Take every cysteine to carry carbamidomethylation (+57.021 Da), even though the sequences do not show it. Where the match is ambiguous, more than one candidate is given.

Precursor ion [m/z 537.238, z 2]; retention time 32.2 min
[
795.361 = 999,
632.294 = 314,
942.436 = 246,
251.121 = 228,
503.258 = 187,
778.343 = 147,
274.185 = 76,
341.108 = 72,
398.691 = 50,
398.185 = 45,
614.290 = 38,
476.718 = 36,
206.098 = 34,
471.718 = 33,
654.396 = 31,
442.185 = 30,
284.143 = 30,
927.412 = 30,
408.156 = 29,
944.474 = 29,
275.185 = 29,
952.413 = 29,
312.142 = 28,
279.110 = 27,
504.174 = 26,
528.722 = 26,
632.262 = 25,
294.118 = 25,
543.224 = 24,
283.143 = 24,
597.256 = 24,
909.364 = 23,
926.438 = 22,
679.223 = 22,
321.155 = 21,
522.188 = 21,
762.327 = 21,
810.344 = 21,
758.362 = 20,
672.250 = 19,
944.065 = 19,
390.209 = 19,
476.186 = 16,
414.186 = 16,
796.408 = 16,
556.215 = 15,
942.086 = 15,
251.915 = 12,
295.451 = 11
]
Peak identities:
- 274.185: y_2 +VR
- 503.258: y_4 +ND
- 632.294: y_5 +E
- 795.361: y_6 +Y
- 398.185: y_6^2+
- 942.436: y_7 +F
- 471.718: y_7^2+
- 442.185: b_3 +MFY
- 614.290: y_5-H2O
- 778.343: y_6-NH3
- 251.121: a_2
- 414.186: a_3
- 528.722: p-NH3^2+
Assignment: MFYENDVR (secure, 99%)
Modified residues: none | Theoretical neutral mass: 1072.4648 Da | Backbone bonds with an ion: 5 of 7 | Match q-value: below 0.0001 | Source protein: Phenylalanine--tRNA ligase alpha subunit (pheS, A5FLW1) | Protein's organism: Flavobacterium johnsoniae | Neutral mass: 1072.461 Da | Residues the ladder does not order: N5-D6, V7-R8

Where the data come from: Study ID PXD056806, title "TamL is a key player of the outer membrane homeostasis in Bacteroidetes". The analysed material came from Flavobacterium johnsoniae. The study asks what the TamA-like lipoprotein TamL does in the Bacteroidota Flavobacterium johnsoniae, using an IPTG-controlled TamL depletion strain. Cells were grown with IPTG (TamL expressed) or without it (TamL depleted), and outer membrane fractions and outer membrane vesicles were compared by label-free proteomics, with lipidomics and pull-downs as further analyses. Sample details: medium: CYE medium. Protease: trypsin. Note that the instrument was timsTOF Pro.